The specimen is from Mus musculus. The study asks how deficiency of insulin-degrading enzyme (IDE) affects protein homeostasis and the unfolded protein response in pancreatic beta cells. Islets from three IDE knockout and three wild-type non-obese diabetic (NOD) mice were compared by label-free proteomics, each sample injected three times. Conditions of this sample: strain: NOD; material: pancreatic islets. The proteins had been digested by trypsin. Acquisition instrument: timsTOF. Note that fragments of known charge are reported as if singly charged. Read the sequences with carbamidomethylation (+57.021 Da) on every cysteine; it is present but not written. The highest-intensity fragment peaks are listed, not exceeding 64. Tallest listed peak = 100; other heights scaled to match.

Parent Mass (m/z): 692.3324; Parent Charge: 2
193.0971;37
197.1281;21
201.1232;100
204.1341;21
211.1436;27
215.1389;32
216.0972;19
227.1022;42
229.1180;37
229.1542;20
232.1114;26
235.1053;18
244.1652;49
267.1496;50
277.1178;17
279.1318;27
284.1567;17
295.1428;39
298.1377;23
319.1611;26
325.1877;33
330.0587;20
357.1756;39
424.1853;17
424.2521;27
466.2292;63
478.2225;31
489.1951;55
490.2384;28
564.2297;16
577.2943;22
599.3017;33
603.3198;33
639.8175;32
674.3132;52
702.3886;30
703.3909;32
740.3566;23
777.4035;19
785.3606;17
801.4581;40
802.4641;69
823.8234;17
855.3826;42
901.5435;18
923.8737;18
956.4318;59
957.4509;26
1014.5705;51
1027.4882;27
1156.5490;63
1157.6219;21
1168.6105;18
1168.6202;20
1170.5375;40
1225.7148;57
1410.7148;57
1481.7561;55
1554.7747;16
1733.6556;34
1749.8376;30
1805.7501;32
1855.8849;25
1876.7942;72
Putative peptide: IDQLECDHQLI
ID confidence: less likely, 35%
Lower-ranked matches: another sequence or form [more likely than not, 65%]
Neutral mass: 1382.650 Da
Peak identities: 201.1232: a2, 357.1756: b3, 229.1180: b2, 599.3017: b5, 1027.4882: y8, 785.3606: y6